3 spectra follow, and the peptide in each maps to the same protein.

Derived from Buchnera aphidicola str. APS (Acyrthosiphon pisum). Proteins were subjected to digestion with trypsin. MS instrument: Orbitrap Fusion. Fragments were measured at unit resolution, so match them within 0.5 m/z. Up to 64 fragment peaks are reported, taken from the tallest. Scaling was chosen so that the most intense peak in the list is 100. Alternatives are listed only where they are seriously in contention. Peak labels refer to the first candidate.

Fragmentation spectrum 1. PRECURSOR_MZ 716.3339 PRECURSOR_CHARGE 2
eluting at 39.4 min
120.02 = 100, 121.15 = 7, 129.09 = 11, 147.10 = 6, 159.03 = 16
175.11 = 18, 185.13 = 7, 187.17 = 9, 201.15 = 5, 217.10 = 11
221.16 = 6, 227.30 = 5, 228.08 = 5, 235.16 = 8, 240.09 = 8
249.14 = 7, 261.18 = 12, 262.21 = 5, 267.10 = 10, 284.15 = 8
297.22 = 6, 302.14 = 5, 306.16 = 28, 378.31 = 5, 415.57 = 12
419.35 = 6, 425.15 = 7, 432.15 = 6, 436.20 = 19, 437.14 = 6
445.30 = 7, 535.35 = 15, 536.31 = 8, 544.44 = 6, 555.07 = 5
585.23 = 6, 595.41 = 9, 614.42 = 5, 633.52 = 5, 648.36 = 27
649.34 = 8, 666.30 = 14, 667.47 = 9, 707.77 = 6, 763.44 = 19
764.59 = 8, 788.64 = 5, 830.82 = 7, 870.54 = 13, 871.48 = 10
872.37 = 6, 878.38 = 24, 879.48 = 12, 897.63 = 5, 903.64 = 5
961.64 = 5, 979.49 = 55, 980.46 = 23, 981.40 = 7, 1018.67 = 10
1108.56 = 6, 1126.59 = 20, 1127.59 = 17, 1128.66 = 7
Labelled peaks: y1 at 175.11, y3 at 436.20, y4 at 535.35, y5 at 648.36, y6 at 763.44, y7 at 878.38, y8 at 979.49, y9 at 1126.59, y11++ at 666.30, b2 at 159.03, b3 at 306.16, y9-H2O at 1108.56, a4 at 425.15, F immonium at 120.02, y3 iso1 at 437.14, y5 iso1 at 649.34, y6 iso1 at 764.59, y7 iso1 at 879.48, y8 iso1 at 980.46, y9 iso1 at 1127.59
Candidate peptides:
1. TGFFTDDLVTC(cam)R (confidence 0.99)

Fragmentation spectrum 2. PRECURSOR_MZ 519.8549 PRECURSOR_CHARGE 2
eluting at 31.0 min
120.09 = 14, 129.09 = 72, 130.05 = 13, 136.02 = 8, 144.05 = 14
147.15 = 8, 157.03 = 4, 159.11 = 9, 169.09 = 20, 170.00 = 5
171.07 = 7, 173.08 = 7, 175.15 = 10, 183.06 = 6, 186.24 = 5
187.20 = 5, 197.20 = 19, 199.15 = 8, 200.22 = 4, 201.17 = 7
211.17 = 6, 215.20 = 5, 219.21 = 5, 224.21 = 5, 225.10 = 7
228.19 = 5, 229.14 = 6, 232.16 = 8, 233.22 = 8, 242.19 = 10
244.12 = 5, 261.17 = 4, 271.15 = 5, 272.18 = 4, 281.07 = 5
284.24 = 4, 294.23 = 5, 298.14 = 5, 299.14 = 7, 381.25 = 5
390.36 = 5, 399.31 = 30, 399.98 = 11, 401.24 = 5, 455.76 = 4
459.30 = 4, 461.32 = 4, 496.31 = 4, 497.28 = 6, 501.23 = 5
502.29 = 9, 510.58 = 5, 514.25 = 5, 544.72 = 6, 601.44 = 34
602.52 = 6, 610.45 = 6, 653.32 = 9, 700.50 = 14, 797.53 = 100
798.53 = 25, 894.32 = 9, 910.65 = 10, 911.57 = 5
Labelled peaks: y1 at 175.15, y3 at 401.24, y5 at 601.44, y6 at 700.50, y7 at 797.53, y7++ at 399.31, y8 at 910.65, b2 at 242.19, y2-NH3 at 271.15, b2-H2O at 224.21, b2-NH3 at 225.10, a6 at 610.45, y5 iso1 at 602.52, y7 iso1 at 798.53, y8 iso1 at 911.57
Candidate peptides:
1. KLPVSIILR (confidence 0.99)

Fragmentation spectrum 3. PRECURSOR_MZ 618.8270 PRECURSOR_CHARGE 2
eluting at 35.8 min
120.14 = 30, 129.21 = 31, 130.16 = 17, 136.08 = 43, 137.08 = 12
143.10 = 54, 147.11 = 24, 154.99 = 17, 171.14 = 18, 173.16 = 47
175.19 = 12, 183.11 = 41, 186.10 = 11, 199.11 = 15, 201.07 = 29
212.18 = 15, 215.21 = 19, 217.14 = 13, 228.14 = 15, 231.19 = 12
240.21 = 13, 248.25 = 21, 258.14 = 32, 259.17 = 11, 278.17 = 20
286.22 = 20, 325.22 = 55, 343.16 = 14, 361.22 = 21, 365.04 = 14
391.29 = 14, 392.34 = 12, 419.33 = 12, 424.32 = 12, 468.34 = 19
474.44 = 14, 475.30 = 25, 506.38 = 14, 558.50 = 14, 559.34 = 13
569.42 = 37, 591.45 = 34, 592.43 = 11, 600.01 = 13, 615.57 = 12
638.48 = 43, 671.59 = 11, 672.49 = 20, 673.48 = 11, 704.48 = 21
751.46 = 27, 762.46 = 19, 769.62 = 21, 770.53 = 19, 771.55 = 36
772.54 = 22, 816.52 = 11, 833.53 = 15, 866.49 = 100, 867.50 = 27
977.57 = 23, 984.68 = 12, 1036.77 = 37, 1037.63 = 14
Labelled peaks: y1 at 147.11, y2 at 248.25, y3 at 361.22, y4 at 475.30, y5 at 638.48, y6 at 751.46, y7 at 866.49, y9 at 1036.77, b2 at 201.07, b3 at 258.14, b7 at 762.46, y1-H2O at 129.21, y2-NH3 at 231.19, b2-H2O at 183.11, b3-H2O at 240.21, a2 at 173.16, a4 or y3-H2O at 343.16, Y immonium at 136.08, y7 iso1 at 867.50, y9 iso1 at 1037.63
Candidate peptides:
1. EAGIDIYNLTK (confidence 0.99)

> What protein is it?
DNA-directed RNA polymerase subunit beta (rpoB, P57146).

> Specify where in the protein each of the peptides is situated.
KLPVSIILR (203-211), TGFFTDDLVTCR (626-637), EAGIDIYNLTK (745-755).

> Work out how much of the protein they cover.
The peptides include 32 of the 1342 residues of the protein (2%).